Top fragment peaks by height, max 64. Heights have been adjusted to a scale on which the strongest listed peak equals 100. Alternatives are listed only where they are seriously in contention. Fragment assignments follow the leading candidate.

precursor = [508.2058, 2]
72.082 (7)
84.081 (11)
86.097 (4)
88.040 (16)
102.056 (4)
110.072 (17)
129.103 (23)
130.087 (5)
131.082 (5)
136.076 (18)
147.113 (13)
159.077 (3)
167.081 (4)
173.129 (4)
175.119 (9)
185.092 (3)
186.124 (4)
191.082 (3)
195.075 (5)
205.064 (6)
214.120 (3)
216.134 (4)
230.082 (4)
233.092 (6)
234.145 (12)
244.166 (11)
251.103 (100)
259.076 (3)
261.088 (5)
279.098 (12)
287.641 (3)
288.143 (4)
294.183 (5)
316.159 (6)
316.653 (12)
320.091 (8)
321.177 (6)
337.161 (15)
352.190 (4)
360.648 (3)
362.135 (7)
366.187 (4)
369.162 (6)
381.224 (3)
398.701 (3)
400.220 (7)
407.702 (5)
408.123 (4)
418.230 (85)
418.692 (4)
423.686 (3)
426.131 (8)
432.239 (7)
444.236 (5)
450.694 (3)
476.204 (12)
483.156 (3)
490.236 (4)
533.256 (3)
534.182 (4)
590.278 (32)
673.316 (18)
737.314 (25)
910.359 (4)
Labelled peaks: y1 (147.113), y2 (234.145), y3 (321.177), y4 (418.230), y5 (533.256), y6 (590.278), y7 (737.314), y7++ (369.162), y8++ (450.694), b2 (279.098), b3 (426.131), b4 (483.156), y1-H2O (129.103), y1-NH3 (130.087), y2-H2O (216.134), y4-H2O (400.220), y7-CH4SO (673.316), y7-CH4SO++ (337.161), y7-NH3++ (360.648), y8-CH4SO++ (418.692), b2-H2O (261.088), b3-CH4SO (362.135), b3-H2O (408.123), b5-CH4SO (534.182), a1 (88.040), a2 (251.103), parent-CH4SO++ (476.204), internal-PS-H2O (167.081), internal-PS (185.092), internal-M(+15.99)G (205.064), internal-M(+15.99)GD (320.091), K-NH3 immonium (84.081), Y immonium (136.076)
Potential peptides:
- DYM(+15.99)GDPSSK: 0.99
Chemical formula: C41H62N10O18S
Calculated monoisotopic mass: 1014.3964 Da
Backbone bonds with an ion: 8 of 8
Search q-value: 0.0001
Protein match: 60S ribosomal protein L17 (Esi_0263_0041, D7FU31)
Position in protein: 79-87
Species: Ectocarpus siliculosus
Observed mass: 1014.397 Da
Order taken from the database: none

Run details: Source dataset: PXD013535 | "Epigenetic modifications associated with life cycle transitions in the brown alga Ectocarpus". Organism(s): Ectocarpus siliculosus. Experimental condition: strain: Ec32; material: histones from isolated nuclei; extract: acid-extracted histones, SDS-PAGE gel band, protease digest. Cleaved with trypsin. For these measurements the instrument was Q Exactive HF-X and fragmentation was done by HCD.